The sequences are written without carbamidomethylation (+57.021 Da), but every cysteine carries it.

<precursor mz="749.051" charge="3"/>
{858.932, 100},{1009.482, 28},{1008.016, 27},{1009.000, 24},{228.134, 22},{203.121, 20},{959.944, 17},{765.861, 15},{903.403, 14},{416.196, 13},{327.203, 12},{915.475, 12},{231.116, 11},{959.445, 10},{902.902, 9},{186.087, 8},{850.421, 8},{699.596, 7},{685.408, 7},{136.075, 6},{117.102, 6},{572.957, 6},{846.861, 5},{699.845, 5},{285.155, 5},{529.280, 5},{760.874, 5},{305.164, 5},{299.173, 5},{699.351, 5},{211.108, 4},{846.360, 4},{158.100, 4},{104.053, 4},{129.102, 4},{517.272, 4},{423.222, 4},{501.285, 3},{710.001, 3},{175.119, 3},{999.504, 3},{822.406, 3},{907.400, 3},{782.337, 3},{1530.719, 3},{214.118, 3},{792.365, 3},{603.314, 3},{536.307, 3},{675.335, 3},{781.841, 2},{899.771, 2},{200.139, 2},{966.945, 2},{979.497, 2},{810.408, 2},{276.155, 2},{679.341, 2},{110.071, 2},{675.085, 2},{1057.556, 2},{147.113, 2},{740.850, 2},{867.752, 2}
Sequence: MVGQIPVYYAHNNTGRPATR
Probability correct: 90%
Modified residues: none
Elemental formula: C98H153N31O28S
Explained intensity: 49%
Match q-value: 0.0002
Residues the ladder does not order: Y9-T19
Interpreted peaks:
175.119 y1
679.341 y12(2+)
760.874 y13(2+)
810.408 y14(2+)
858.932 y15(2+)
915.475 y16(2+)
979.497 y17(2+)
1008.016 y18(2+)
1057.556 y19(2+)
231.116 b2
416.196 b4
529.280 b5
214.118 y4-NH3(2+)
850.421 y15-NH3(2+)
999.504 y18-NH3(2+)
203.121 a2
501.285 a5
186.087 int GQ
285.155 int VGQ
299.173 int GQI
104.053 M immonium
110.071 H immonium
136.075 Y immonium
Further peaks fit a co-eluting peptide: VQVILECTEHKDSGMPGTSR/3 at m/z 748.70, with b2 228.134, b3 327.203, y5 517.272, y8 792.365, y9 907.400

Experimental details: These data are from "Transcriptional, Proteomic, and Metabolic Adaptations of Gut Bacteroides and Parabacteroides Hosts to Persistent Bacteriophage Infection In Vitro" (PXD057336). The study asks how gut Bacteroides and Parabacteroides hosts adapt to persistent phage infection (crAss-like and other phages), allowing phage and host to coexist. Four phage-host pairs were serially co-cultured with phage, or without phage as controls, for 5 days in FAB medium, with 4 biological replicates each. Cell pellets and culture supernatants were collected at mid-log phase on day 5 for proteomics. The sample was digested using trypsin. Measured on Orbitrap Exploris 480 (HCD).